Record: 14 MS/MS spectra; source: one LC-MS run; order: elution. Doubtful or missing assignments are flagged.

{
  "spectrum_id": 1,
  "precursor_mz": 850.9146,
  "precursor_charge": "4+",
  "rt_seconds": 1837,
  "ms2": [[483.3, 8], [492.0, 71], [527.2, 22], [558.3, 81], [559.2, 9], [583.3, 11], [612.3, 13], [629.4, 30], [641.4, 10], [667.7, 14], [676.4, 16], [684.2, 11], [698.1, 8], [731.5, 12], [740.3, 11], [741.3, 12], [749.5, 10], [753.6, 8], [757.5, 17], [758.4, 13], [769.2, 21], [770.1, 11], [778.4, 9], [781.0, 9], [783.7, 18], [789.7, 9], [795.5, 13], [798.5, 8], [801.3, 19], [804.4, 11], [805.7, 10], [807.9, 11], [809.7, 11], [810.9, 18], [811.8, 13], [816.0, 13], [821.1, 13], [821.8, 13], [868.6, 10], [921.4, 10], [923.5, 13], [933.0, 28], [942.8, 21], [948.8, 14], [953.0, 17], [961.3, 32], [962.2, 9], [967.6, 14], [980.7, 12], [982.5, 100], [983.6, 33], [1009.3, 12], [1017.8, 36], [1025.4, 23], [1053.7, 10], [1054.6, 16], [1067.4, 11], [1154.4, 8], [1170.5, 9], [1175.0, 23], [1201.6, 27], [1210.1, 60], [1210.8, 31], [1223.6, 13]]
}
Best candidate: QPQTQQQQQQQQQQQGLGQ(+0.98)QAPQQAPSQAR
Assignment confidence: 0.20
Competing matches: QPQTQQQQQQQQQQQ(+0.98)GLGQQAPQQAPSQAR, probability 0.20; QPQTQQQQQQQQQQQGLGQQ(+0.98)APQQAPSQAR, probability 0.20; QPQTQQQQQQQQQQ(+0.98)QGLGQQAPQQAPSQAR, probability 0.15
Observed mass: 3399.629 Da
Fragment assignments for the leading candidate: 558.3 is y5, 629.4 is y6, 757.5 is y7, 982.5 is y9, 492.0 is y9 2+, 1053.7 is y10, 583.3 is b5, 967.6 is b8, 1223.6 is b10, 1017.8 is b17 2+, 1210.1 is b21 2+, 961.3 is b16 2+ or y18 2+, 559.2 is y5 isotope, 983.6 is y9 isotope

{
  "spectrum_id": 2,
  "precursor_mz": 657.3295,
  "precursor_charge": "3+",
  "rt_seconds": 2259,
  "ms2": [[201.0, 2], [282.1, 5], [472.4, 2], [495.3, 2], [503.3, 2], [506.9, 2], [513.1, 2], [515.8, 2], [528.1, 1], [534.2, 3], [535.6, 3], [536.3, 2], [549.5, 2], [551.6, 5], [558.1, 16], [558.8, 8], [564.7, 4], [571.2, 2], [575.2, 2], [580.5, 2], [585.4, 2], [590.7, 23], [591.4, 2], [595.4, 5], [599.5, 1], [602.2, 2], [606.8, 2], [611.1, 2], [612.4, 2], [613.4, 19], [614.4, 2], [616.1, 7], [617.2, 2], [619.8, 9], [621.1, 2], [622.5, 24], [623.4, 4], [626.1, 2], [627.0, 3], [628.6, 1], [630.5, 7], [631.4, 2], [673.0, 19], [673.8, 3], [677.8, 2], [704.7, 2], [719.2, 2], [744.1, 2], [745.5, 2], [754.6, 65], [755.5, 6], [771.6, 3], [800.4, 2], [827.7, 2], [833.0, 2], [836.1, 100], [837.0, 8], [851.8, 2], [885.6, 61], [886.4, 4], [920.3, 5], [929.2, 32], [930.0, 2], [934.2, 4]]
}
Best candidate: ISVYYNEASSHK(+57.02)YVPR
Assignment confidence: 0.45
Competing matches: ISVYYNEASSH(+57.02)KYVPR, probability 0.25
Observed mass: 1968.967 Da
Fragment assignments for the leading candidate: 534.2 is y4, 616.1 is y10 2+, 673.0 is y11 2+, 754.6 is y12 2+, 836.1 is y13 2+, 885.6 is y14 2+, 590.7 is y14 3+, 929.2 is y15 2+, 619.8 is y15 3+, 558.1 is b10 2+, 282.1 is b3-H2O

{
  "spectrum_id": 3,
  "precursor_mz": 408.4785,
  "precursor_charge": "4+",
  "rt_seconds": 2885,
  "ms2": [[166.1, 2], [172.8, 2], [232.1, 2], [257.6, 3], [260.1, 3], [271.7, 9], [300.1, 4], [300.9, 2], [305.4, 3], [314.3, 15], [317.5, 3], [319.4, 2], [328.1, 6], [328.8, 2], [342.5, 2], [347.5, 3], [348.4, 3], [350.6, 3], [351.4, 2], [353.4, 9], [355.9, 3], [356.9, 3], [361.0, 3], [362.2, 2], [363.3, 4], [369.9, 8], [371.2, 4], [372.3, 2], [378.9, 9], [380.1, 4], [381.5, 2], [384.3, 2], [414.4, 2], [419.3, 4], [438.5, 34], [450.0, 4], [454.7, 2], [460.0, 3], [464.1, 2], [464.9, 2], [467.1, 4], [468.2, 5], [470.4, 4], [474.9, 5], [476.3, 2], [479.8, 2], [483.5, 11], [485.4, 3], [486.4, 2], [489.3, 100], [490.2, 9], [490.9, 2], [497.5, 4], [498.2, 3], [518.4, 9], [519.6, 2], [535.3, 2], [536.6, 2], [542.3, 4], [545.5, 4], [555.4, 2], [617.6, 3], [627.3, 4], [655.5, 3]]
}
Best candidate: (+27.99)-HGRYLTVAAVFRGR
Assignment confidence: 0.85
Competing matches: none in contention
Mods: formylation on the N-terminus
Error: -0.2 ppm
Explained intensity: 54%
Observed mass: 1629.885 Da
Fragment assignments: 232.1 is y2, 535.3 is y4, 353.4 is y6 2+, 438.5 is y8 2+, 542.3 is b4, 271.7 is b4 2+, 655.5 is b5, 378.9 is b6 2+, 518.4 is y4-NH3, 483.5 is y13-H2O 3+, 369.9 is b6-H2O 2+, 489.3 is y9 2+ or y13 3+

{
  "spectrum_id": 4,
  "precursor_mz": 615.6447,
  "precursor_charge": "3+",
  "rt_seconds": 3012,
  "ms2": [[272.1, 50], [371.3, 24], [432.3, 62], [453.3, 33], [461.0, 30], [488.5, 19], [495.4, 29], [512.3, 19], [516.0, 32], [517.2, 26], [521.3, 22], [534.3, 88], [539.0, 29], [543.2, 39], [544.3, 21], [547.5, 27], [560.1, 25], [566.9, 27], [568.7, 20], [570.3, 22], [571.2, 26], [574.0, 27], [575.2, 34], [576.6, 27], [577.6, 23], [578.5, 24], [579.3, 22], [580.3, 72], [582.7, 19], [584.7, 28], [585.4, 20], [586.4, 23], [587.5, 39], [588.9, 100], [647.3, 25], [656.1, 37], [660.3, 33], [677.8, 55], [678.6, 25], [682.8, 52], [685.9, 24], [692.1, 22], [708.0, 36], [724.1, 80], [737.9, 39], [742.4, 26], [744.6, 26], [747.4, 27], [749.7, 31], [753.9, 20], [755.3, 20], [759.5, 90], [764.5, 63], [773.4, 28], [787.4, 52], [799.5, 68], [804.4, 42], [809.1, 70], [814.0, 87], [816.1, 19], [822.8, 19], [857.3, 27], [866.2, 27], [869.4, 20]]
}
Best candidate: ISVYYNEATGGK(+27.99)YVPR
Assignment confidence: 0.85
Competing matches: none in contention
Mods: formylation on K12
Error: +1.0 ppm
Explained intensity: 24%
Observed mass: 1843.912 Da
Fragment assignments: 272.1 is y2, 371.3 is y3, 534.3 is y4, 747.4 is y6, 804.4 is y7, 453.3 is y8 2+, 692.1 is y12 2+, 773.4 is y13 2+, 516.0 is y13 3+, 822.8 is y14 2+, 869.4 is b7, 521.3 is b9 2+, 578.5 is b11 2+, 656.1 is b12 2+, 737.9 is b13 2+, 787.4 is b14 2+

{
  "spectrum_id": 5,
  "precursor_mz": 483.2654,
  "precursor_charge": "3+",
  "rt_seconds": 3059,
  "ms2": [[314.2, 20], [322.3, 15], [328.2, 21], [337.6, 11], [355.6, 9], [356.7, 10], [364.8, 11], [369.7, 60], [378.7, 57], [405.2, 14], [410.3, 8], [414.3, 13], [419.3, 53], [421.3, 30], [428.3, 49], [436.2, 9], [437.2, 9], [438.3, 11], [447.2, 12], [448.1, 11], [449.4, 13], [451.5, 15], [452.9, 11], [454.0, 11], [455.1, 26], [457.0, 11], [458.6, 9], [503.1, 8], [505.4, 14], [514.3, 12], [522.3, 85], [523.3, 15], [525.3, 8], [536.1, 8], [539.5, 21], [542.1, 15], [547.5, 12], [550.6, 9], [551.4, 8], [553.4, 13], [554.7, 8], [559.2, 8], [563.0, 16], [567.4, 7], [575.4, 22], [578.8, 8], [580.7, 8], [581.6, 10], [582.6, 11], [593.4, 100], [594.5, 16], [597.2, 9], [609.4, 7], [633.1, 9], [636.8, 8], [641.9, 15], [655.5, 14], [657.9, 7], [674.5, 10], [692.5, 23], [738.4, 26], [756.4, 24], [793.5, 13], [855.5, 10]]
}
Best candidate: (+27.99)-HGRYLTVATVFR
Assignment confidence: 0.80
Competing matches: none in contention
Observed mass: 1446.774 Da
Fragment assignments: 322.3 is y2, 421.3 is y3, 522.3 is y4, 593.4 is y5, 692.5 is y6, 793.5 is y7, 454.0 is y8 2+, 641.9 is y11 2+, 328.2 is b5 2+, 756.4 is b6, 378.7 is b6 2+, 855.5 is b7, 428.3 is b7 2+, 575.4 is y5-H2O, 525.3 is b4-NH3, 369.7 is b6-H2O 2+, 514.3 is b9 2+ or a4, 523.3 is y4 isotope, 594.5 is y5 isotope

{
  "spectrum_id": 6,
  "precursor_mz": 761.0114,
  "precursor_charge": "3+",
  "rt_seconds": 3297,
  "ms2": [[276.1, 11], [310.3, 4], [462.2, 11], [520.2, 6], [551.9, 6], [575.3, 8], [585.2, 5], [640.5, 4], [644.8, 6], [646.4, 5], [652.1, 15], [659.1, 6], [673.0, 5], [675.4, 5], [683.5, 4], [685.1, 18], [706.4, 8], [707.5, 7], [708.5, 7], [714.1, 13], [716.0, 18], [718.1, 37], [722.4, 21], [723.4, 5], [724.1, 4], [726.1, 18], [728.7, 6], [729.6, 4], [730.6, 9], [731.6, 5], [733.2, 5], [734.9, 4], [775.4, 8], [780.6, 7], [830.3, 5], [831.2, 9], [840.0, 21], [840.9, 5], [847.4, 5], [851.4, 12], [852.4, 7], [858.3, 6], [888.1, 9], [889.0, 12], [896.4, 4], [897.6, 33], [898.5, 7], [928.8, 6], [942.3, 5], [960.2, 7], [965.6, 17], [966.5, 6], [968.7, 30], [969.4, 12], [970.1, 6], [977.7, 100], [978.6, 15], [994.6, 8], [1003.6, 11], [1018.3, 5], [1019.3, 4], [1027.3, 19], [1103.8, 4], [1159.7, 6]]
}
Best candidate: (+27.99)-ISVC(+57.02)DEDKFGHNEFIGETR
Assignment confidence: 0.70
Competing matches: IS(+27.99)VC(+57.02)DEDKFGHNEFIGETR, probability 0.15
Observed mass: 2280.012 Da
Fragment assignments for the leading candidate: 276.1 is y2, 462.2 is y4, 575.3 is y5, 722.4 is y6, 851.4 is y7, 965.6 is y8, 551.9 is y9 2+, 1159.7 is y10, 718.1 is y12 2+, 775.4 is y13 2+, 840.0 is y14 2+, 897.6 is y15 2+, 977.7 is y16 2+, 652.1 is y16 3+, 1027.3 is y17 2+, 685.1 is y17 3+, 847.4 is b7, 716.0 is b12 2+, 780.6 is b13 2+, 1003.6 is b17 2+, 968.7 is y16-H2O 2+, 310.3 is b3-H2O, 585.2 is b5-H2O, 994.6 is b17-H2O 2+, 714.1 is y18 3+ or b6-H2O, 723.4 is y6 isotope, 852.4 is y7 isotope, 966.5 is y8 isotope

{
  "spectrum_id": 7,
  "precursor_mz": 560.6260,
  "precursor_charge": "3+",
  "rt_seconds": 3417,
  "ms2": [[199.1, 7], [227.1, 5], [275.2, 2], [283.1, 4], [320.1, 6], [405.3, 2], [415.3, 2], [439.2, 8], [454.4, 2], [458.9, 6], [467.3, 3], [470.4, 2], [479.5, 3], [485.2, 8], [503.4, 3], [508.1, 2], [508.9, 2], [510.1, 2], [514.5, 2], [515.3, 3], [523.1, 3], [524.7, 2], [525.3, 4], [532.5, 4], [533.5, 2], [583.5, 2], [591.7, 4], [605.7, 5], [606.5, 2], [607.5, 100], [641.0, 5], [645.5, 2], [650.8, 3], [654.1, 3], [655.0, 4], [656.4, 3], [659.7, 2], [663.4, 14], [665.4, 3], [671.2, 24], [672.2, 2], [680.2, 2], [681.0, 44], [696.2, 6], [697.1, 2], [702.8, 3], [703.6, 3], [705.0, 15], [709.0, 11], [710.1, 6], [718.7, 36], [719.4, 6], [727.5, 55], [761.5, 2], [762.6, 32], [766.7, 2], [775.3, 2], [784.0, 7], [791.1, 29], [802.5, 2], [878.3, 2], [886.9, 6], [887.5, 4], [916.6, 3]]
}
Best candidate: not identified
Observed mass: 1678.856 Da

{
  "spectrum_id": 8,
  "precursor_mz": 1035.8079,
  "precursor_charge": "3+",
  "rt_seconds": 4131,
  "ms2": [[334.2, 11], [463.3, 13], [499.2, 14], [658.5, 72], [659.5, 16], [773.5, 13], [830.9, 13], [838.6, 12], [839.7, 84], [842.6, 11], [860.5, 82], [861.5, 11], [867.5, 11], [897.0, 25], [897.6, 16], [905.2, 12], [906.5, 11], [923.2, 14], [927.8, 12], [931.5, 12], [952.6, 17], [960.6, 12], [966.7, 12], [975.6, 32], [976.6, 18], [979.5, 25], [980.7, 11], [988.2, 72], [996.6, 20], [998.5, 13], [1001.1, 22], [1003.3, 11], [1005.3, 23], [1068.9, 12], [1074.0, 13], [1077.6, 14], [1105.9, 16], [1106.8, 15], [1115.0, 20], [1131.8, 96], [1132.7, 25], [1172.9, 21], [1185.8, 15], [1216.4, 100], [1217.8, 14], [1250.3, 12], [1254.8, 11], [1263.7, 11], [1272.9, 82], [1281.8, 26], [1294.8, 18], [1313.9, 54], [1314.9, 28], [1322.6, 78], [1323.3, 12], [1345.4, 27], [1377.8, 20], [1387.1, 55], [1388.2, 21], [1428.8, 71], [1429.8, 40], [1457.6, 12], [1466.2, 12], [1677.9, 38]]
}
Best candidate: FWEVISDEHGIDPS(+27.99)GNYVGDSDLQLER
Assignment confidence: 0.85
Competing matches: none in contention
Mods: formylation on S14
Error: +0.6 ppm
Explained intensity: 72%
Observed mass: 3104.402 Da
Fragment assignments: 658.5 is y5, 773.5 is y6, 860.5 is y7, 975.6 is y8, 1131.8 is y10, 1294.8 is y11, 1677.9 is y15, 839.7 is y15 2+, 897.0 is y16 2+, 1172.9 is y21 2+, 1216.4 is y22 2+, 1272.9 is y23 2+, 1322.6 is y24 2+, 1387.1 is y25 2+, 334.2 is b2, 463.3 is b3, 1313.9 is b11, 1428.8 is b12, 906.5 is b16 2+, 988.2 is b17 2+, 1345.4 is b24 2+, 1466.2 is b26 2+, 842.6 is y7-H2O, 1263.7 is y23-H2O 2+, 1377.8 is y25-H2O 2+, 659.5 is y5 isotope, 861.5 is y7 isotope, 976.6 is y8 isotope, 1132.7 is y10 isotope, 1314.9 is b11 isotope, 1429.8 is b12 isotope

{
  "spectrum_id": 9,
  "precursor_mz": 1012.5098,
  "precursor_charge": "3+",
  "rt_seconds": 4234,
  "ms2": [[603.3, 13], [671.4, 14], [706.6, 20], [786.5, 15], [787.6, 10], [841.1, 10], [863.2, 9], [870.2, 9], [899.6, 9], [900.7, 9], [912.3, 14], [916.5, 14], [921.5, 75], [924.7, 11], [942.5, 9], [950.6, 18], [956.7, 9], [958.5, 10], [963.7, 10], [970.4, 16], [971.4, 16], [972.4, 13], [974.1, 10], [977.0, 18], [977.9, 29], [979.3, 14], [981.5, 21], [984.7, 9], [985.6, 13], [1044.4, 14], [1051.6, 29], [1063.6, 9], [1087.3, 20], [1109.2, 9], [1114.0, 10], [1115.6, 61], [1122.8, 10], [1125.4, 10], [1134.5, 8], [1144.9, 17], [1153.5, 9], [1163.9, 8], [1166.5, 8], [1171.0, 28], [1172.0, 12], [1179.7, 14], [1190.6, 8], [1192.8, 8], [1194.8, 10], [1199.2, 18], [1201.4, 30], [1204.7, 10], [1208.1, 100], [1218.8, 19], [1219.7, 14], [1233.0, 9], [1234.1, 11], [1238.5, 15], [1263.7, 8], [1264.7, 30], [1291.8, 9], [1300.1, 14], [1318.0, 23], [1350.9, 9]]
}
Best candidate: TYATALGQGAFLPTELSLPHPDTQIH(+57.02)AE
Assignment confidence: 0.30
Competing matches: TYATALGQGAFLPTELSLPHPDTQIHAE(+57.02), probability 0.15; TYATALGQGAFLPTELSLPHPD(+57.02)TQIHAE, probability 0.15; TYATALGQGAFLPTELSLPH(+57.02)PDTQIHAE, probability 0.05
Observed mass: 3034.508 Da
Fragment assignments for the leading candidate: 870.2 is y7, 1201.4 is y10, 921.5 is y16 2+, 977.9 is y17 2+, 1051.6 is y18 2+, 1115.6 is y20 2+, 1179.7 is y21 2+, 1208.1 is y22 2+, 1264.7 is y23 2+, 1300.1 is y24 2+, 1350.9 is y25 2+, 603.3 is b6-H2O

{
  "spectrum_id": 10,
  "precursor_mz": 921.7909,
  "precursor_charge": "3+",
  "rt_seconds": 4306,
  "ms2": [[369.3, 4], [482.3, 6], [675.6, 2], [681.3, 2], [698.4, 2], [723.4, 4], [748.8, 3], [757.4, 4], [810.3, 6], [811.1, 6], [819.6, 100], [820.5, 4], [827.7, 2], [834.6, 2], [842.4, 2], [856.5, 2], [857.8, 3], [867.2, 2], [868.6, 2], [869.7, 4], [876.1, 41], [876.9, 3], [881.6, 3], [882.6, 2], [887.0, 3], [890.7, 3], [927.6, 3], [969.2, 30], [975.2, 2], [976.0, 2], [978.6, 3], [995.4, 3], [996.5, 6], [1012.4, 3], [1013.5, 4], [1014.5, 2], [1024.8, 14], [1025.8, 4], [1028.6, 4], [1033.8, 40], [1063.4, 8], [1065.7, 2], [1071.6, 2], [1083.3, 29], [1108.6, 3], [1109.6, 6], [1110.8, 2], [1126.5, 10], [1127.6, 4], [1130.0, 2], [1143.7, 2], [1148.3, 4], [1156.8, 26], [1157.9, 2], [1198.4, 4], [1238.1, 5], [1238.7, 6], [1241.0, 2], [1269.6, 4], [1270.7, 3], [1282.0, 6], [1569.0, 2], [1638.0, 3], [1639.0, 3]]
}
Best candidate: NSSYFVEWIPNNVK(+57.02)TAVC(+57.02)DIPPR
Assignment confidence: 0.70
Competing matches: none in contention
Observed mass: 2762.351 Da
Fragment assignments: 369.3 is y3, 482.3 is y4, 757.4 is y6, 856.5 is y7, 927.6 is y8, 1028.6 is y9, 1638.0 is y14, 819.6 is y14 2+, 876.1 is y15 2+, 969.2 is y16 2+, 1033.8 is y17 2+, 1083.3 is y18 2+, 1156.8 is y19 2+, 698.4 is b6, 1013.5 is b8, 1126.5 is b9, 868.6 is b14 2+, 1024.8 is y17-H2O 2+, 681.3 is b6-NH3, 996.5 is b8-NH3, 1108.6 is b9-H2O, 1109.6 is b9-NH3, 1014.5 is b8 isotope, 1127.6 is b9 isotope, 1639.0 is y14 isotope

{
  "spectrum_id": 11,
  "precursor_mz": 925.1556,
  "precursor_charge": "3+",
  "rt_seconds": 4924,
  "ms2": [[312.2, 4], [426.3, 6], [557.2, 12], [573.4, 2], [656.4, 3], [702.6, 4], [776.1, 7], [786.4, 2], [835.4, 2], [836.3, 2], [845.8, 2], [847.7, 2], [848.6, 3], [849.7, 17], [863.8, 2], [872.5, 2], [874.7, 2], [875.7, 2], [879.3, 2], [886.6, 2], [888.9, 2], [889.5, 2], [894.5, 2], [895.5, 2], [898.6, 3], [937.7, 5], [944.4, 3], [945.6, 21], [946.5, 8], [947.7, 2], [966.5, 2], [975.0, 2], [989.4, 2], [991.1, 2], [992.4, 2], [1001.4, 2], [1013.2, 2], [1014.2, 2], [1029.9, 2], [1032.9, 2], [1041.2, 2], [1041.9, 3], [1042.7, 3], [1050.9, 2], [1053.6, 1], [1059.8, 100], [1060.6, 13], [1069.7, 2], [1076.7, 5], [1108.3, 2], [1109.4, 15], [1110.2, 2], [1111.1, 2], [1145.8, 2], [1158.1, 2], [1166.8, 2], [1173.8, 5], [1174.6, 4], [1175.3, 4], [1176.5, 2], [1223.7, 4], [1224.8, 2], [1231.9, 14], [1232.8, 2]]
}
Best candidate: (+27.99)-LAVNMVPFPRLHFFMPGFAPLTSR
Assignment confidence: 0.90
Competing matches: none in contention
Mods: formylation on the N-terminus
Error: +1.9 ppm
Explained intensity: 69%
Observed mass: 2772.445 Da
Fragment assignments: 573.4 is y5, 848.6 is y8, 945.6 is y9, 1076.7 is y10, 1223.7 is y11, 888.9 is y15 2+, 937.7 is y16 2+, 1059.8 is y18 2+, 1109.4 is y19 2+, 1231.9 is y21 2+, 312.2 is b3, 426.3 is b4, 557.2 is b5, 656.4 is b6, 702.6 is b12 2+, 776.1 is b13 2+, 849.7 is b14 2+, 946.5 is y9 isotope, 1224.8 is y11 isotope

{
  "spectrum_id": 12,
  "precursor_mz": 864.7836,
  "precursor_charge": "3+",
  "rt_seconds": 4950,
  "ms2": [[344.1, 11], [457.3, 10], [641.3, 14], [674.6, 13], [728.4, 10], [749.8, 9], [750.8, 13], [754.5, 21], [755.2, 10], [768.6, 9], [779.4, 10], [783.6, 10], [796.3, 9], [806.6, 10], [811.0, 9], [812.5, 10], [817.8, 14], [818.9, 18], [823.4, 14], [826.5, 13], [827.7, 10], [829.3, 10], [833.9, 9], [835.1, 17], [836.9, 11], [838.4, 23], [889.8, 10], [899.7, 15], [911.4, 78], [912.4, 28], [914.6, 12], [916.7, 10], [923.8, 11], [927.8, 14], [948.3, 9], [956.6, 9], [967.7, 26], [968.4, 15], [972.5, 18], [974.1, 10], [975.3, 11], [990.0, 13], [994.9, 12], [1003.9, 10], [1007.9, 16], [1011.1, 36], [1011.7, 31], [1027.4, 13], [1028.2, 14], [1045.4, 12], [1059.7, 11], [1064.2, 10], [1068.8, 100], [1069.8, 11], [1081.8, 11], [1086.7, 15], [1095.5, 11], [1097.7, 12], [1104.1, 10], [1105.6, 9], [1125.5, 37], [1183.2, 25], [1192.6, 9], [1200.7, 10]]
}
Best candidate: (+27.99)-SLDLDSIIAEVKAQYEDIAQKSK
Assignment confidence: 0.75
Competing matches: S(+27.99)LDLDSIIAEVKAQYEDIAQKSK, probability 0.10
Observed mass: 2591.329 Da
Fragment assignments for the leading candidate: 818.9 is y14 2+, 911.4 is y16 2+, 967.7 is y17 2+, 1011.1 is y18 2+, 1068.8 is y19 2+, 1125.5 is y20 2+, 344.1 is b3, 457.3 is b4, 956.6 is b9, 1192.6 is y10-NH3, 641.3 is b6-H2O or y11 2+, 674.6 is y6 or y18 3+, 754.5 is y13 2+ or b7-H2O

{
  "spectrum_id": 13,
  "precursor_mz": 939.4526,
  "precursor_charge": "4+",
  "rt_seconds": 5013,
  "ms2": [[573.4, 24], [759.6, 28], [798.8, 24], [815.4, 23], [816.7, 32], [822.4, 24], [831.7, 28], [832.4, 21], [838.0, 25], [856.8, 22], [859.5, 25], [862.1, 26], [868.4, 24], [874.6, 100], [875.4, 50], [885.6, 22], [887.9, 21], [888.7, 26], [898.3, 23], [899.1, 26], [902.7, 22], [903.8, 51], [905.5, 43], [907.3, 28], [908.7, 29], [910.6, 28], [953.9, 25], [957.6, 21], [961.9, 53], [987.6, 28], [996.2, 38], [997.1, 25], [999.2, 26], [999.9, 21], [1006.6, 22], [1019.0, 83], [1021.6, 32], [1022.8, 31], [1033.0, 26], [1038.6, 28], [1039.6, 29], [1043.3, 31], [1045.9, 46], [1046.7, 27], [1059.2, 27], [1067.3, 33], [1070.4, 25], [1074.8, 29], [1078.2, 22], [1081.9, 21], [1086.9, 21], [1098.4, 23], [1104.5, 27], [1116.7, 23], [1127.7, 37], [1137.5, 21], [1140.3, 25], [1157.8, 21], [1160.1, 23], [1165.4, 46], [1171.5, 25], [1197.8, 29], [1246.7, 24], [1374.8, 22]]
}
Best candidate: DTEQVDNWMSKQEAFLLNEDLGDSLDSVEALLK as its M+2 isotope
Assignment confidence: 0.85
Competing matches: none in contention
Mods: none
Explained intensity: 29%
Observed mass: 3753.781 Da (M+2 peak)
Fragment assignments: 759.6 is y7, 874.6 is y8, 987.6 is y9, 1074.8 is y10, 1246.7 is y12, 859.5 is y16 2+, 1045.9 is y19 2+, 1081.9 is y20 2+, 1022.8 is y27 3+, 905.5 is b15 2+, 961.9 is b16 2+, 1140.3 is b19 2+, 1197.8 is b20 2+, 573.4 is y5 or b5, 875.4 is y8 isotope

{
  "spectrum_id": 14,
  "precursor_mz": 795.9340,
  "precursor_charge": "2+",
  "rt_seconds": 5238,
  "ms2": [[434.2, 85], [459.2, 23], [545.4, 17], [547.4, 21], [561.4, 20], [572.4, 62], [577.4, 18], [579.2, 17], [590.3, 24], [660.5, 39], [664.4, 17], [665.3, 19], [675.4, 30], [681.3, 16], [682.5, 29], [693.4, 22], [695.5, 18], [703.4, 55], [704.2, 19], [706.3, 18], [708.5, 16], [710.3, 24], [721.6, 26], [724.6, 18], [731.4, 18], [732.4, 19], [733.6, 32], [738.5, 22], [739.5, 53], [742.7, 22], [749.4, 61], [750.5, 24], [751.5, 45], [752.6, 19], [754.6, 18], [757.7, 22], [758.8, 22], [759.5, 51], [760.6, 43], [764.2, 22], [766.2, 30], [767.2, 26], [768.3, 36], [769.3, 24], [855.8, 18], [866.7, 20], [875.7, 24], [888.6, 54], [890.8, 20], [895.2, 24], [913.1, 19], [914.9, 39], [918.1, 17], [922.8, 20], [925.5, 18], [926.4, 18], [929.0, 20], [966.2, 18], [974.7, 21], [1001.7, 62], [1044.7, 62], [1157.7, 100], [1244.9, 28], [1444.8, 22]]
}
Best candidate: (+27.99)-EFATLIIDILSEAK
Assignment confidence: 0.80
Competing matches: EFAT(+27.99)LIIDILSEAK, probability 0.05
Observed mass: 1589.853 Da
Fragment assignments for the leading candidate: 434.2 is y4, 547.4 is y5, 660.5 is y6, 888.6 is y8, 1001.7 is y9, 590.3 is b5, 703.4 is b6, 1044.7 is b9, 1157.7 is b10, 1244.9 is b11, 1444.8 is b13, 459.2 is b4-H2O, 572.4 is b5-H2O, 675.4 is a6

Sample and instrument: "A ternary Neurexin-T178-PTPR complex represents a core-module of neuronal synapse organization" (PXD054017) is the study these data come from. Species in the dataset: Mus musculus and Rattus norvegicus. Experimental condition: material: brain membrane fraction; treatment: affinity purification with anti-RTN4R; method: Orbitrap Elite, CID top10. The peptides result from digestion with trypsin. Fragment m/z values are accurate only to about 0.5.